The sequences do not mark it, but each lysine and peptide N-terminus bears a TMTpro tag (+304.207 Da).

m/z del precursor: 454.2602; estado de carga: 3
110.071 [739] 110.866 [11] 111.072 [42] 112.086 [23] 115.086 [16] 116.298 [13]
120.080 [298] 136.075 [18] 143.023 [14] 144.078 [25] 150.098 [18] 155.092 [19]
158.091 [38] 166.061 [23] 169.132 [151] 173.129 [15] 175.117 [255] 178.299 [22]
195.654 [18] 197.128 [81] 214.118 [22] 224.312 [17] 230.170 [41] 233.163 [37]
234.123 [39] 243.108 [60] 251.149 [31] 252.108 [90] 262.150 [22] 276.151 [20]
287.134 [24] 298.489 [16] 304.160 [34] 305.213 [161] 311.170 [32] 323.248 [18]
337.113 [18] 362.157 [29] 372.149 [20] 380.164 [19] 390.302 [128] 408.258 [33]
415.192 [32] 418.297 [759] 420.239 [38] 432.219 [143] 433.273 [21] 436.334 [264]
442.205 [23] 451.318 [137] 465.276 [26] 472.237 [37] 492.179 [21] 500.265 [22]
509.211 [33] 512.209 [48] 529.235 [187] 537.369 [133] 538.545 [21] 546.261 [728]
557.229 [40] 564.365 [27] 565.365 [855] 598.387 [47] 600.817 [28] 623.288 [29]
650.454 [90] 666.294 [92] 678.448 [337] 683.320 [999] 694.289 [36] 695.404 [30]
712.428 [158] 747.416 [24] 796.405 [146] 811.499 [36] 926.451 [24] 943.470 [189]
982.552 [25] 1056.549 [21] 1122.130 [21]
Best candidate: LFIHNQER [99%]
Mods: only the fixed ones; Elemental formula: C55[13C]7H98N16[15N]2O16; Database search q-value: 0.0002; Residues whose order the peaks leave open: none
Interpreted peaks:
110.07  imm(H)
112.09  imm(R-NH3)
120.08  imm(F)
158.09  y1-NH3
175.12  y1
243.11  int NQ
251.15  int IH
252.11  int HN
287.13  y2-NH3
304.16  y2
305.21  whole tag
372.15  int NQE
380.16  int HNQ
390.30  a1
408.26  b4(2+)
415.19  y3-NH3
418.30  b1
432.22  y3
465.28  b5(2+)
472.24  y7(2+)
509.21  int HNQE
529.24  y4-NH3
537.37  a2
546.26  y4
565.37  b2
650.45  a3
666.29  y5-NH3
678.45  b3
683.32  y5
796.41  y6
926.45  y7-NH3
943.47  y7

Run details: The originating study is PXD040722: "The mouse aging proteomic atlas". This sample is of Mus musculus origin. Experimental condition: strain: C57BL/6J; genotype: wild type; mixed in run: ages 6, 15, 24 and 30 months. Proteins were subjected to digestion with trypsin. Source instrument: Orbitrap Fusion Lumos.